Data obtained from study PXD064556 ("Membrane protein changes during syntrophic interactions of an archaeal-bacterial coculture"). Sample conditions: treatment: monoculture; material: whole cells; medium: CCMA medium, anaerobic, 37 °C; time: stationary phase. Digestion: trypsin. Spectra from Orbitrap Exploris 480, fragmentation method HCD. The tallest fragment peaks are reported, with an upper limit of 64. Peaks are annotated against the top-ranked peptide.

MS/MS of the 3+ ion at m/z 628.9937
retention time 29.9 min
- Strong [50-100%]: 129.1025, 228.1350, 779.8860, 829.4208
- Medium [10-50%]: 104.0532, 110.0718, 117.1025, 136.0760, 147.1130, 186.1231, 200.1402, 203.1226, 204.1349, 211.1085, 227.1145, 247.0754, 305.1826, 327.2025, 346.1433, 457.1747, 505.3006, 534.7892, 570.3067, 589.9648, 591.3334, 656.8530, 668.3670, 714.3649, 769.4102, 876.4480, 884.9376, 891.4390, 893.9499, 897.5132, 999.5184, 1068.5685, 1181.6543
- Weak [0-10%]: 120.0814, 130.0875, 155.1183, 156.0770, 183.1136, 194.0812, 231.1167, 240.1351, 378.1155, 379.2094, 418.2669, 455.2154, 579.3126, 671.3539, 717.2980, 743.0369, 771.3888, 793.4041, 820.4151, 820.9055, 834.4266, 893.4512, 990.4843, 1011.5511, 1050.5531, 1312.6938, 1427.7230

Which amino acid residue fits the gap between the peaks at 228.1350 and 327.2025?
The match is valine (V): gap 99.0675, residue mass 99.0684.

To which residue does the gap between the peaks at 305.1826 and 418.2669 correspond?
With a residue mass of 113.0841, leucine or isoleucine (L/I) matches the gap of 113.0843.

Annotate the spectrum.
147.1130 = y1 +K | 204.1349 = y2 +G | 305.1826 = y3 +T | 418.2669 = y4 +I | 505.3006 = y5 +S | 668.3670 = y6 +Y | 769.4102 = y7 +T | 897.5132 = y8 +K | 1011.5511 = y9 +N | 1068.5685 = y10 +G | 534.7892 = y10^2+ | 1181.6543 = y11 +L | 591.3334 = y11^2+ | 1312.6938 = y12 +M | 656.8530 = y12^2+ | 1427.7230 = y13 +D | 714.3649 = y13^2+ | 779.8860 = y14^2+ +M | 829.4208 = y15^2+ +V | 893.4512 = y16^2+ +Q | 228.1350 = b2 +VQ | 327.2025 = b3 +V | 129.1025 = y1-H2O | 130.0875 = y1-NH3 | 186.1231 = y2-H2O | 1050.5531 = y10-H2O | 820.4151 = y15-H2O^2+ | 820.9055 = y15-NH3^2+ | 884.9376 = y16-NH3^2+ | 211.1085 = b2-NH3 | 200.1402 = a2 | 203.1226 = int(VM-CO) | 231.1167 = int(VM) | 247.0754 = int(MD) | 346.1433 = int(VMD) | 378.1155 = int(MDM) | 104.0532 = immonium M | 136.0760 = immonium Y | 893.9499 = y16^2+ isotope

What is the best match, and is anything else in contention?
VQVMDMLGNKTYSITGK (99%)